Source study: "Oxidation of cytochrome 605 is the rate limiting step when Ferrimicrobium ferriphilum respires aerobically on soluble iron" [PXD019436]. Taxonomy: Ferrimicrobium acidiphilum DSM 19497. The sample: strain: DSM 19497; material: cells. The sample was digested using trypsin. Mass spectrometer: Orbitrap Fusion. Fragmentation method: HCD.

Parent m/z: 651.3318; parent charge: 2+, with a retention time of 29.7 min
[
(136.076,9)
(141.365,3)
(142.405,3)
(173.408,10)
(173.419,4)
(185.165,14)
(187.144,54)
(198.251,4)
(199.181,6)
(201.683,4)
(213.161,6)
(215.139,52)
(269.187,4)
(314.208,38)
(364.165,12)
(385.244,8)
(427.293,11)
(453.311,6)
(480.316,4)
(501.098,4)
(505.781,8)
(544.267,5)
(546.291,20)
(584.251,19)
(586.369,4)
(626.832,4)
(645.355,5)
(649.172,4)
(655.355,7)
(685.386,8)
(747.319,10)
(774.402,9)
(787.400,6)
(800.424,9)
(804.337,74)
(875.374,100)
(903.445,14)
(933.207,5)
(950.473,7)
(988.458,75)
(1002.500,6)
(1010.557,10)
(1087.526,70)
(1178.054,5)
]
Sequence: TIVIAGYGYC[Carbamidomethyl]GK (99%)
PTMs: carbamidomethylation on C10; Formula: C59H92N14O17S; Monoisotopic mass: 1300.6486 Da; Mass error: +0.4 ppm; Matched intensity: 75%; Bond coverage: 7 of 11; From protein: Adenosylhomocysteinase (ahcY, A0A0D8FXT6); Residues: 209-220; Taxon: Ferrimicrobium acidiphilum; Observed mass: 1300.649 Da; Residues whose order the peaks leave open: T1-I2, G8-Y9, C10-K12
Interpreted peaks: y3 (364.165) | y5 (584.251) | y6 (747.319) | y7 (804.337) | y8 (875.374) | y9 (988.458) | y10 (1087.526) | y10²⁺ (544.267) | b2 (215.139) | b3 (314.208) | b4 (427.293) | b5-H2O (480.316) | a2 (187.144) | int. IV-CO (185.165) | int. IV (213.161) | immonium Y (136.076)
Apparently also in the isolation window: PTYTAPGVYVEEVPSSQK [z=3] - y5 (546.291) | y6 (645.355) | y7 (774.402) | b8 (787.400) | y8 (903.445)